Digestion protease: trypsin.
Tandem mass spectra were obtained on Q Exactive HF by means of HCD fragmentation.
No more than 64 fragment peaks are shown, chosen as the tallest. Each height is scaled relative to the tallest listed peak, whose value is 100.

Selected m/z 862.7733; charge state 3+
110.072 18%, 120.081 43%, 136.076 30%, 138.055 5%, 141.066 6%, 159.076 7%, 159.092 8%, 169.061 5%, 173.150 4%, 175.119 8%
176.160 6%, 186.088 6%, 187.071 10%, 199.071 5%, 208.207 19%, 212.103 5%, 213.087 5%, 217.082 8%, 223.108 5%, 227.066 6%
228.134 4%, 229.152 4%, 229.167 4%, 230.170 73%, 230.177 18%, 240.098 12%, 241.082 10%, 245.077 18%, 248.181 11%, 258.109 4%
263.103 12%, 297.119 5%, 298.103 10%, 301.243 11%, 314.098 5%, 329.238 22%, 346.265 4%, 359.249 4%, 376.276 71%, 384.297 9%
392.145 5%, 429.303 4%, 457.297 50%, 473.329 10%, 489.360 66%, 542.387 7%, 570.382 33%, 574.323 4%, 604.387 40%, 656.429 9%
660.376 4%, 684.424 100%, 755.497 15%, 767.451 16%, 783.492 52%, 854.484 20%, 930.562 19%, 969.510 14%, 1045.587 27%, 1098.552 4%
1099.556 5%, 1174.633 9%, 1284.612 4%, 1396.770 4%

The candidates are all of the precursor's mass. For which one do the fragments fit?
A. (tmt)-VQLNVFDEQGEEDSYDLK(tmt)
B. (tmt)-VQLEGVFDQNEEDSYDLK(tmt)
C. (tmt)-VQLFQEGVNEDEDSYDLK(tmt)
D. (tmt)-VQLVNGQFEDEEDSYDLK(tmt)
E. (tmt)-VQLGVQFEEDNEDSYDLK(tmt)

Chosen: A ((tmt)-VQLNVFDEQGEEDSYDLK(tmt)).

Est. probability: 99%
Labelled peaks: 376.276: y1+, 489.360: y2+, 604.387: y3+, 767.451: y4+, 854.484: y5+, 969.510: y6+, 1098.552: y7+, 1284.612: y9+, 329.238: b1+, 457.297: b2+, 570.382: b3+, 684.424: b4+, 783.492: b5+, 930.562: b6+, 1045.587: b7+, 1174.633: b8+, 359.249: y1-NH3+, 301.243: a1+, 429.303: a2+, 542.387: a3+, 656.429: a4+, 755.497: a5+, 159.076: internal GE-CO, 169.061: internal GE-H2O, 186.088: internal QG, 187.071: internal GE, 217.082: internal DE-CO, 227.066: internal DE-H2O, 228.134: internal LN, 240.098: internal EQ-H2O, 245.077: internal DE, 258.109: internal EQ, 263.103: internal FD, 392.145: internal FDE, 120.081: imm(F), 136.076: imm(Y), 230.170: tag ion, 1099.556: y7+ M+1